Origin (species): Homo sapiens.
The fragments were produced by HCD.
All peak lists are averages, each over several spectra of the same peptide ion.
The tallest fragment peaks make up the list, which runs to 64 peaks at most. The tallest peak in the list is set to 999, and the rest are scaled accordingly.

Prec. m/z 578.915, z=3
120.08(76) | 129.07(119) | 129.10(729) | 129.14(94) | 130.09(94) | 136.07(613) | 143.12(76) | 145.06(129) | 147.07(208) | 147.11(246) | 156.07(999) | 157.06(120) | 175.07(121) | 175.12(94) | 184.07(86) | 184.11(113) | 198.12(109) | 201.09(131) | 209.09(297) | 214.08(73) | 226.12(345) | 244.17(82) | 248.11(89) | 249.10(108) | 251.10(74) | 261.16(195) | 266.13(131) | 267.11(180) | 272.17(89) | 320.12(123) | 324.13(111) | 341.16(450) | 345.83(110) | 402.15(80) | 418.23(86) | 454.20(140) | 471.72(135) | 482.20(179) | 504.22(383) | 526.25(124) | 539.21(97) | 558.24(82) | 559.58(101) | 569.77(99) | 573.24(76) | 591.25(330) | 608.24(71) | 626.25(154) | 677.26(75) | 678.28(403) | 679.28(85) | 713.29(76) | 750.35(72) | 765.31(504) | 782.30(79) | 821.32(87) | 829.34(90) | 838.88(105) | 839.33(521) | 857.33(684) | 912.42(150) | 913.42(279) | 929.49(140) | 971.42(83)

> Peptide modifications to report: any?
No modifications to list.

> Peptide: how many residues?
Residue count: 17.

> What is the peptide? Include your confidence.
SEQHGSSSGLSSSYGQH
Certainty: 0.99

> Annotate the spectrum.
156.07 -> y_1; 857.33 -> b_9; 136.07 -> imm(Y); 839.33 -> b_9-H2O; 765.31 -> y_7; 341.16 -> y_3; 678.28 -> y_6; 504.22 -> y_4; 591.25 -> y_5; 147.07 -> int(SS-CO); 267.11 -> y_2-NH3; 482.20 -> b_4; 626.25 -> b_6; 454.20 -> a_4; 266.13 -> y_2-H2O; 145.06 -> int(GS); 175.07 -> int(SS); 157.06 -> int(SS-H2O); 324.13 -> y_3-NH3; 539.21 -> b_5; 829.34 -> a_9; 679.28 -> y_6 iso1; 782.30 -> b_8-H2O; 713.29 -> b_7; 573.24 -> prec-NH3 3+; 251.10 -> int(SY); 608.24 -> b_6-H2O

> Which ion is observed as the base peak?
The annotation at m/z 156.07 is y_1, which stands for the last residue (H), charge 1+.

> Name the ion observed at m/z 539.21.
m/z: 539.21 | Ion: b_5 | Description: the first 5 residues (SEQHG), charge 1+